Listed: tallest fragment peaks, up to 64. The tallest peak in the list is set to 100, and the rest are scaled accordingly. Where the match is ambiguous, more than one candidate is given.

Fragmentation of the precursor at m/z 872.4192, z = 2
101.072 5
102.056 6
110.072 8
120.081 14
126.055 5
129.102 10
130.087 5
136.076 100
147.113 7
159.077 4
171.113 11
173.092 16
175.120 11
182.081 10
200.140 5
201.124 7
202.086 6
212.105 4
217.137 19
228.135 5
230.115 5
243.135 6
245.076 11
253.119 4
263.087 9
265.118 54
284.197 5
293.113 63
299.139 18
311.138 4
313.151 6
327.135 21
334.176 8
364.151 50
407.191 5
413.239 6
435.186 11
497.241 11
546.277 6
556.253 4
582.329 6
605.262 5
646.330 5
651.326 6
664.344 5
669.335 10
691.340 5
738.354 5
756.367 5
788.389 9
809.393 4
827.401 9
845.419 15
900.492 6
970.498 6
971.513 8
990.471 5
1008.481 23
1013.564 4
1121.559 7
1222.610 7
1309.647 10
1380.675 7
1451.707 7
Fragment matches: {"y1 +Y": 182.081, "y2 +A": 253.119, "y6": 691.340, "y7 +P": 788.389, "y8 +G": 845.419, "y9 +Y": 1008.481, "y10 +I": 1121.559, "y11 +T": 1222.610, "y12 +S": 1309.647, "y13 +A": 1380.675, "y14 +A": 1451.707, "b2 +YE": 293.113, "b3 +A": 364.151, "b4 +A": 435.186, "y8-18": 827.401, "y9-18": 990.471, "y12-18^2+": 646.330, "b6-18": 605.262, "a2": 265.118, "a4": 407.191, "internal AS": 159.077, "internal LS": 201.124, "internal AAS-18": 212.105, "internal AAS": 230.115, "internal IYG": 334.176, "Imm-E": 102.056, "Imm-H": 110.072, "Imm-Y": 136.076}
Proposed peptide: YEAASTIYGPHTLSAY, likely, 75%; YEAASTLYGPHTLSAY, long shot, 20%
The sequence fits with Ile and with Leu.

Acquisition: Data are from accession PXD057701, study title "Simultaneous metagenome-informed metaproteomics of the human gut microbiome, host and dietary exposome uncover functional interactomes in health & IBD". Organisms in this study: Homo sapiens and Mus musculus. Cleavage enzyme: trypsin. Ion dissociation was performed by HCD.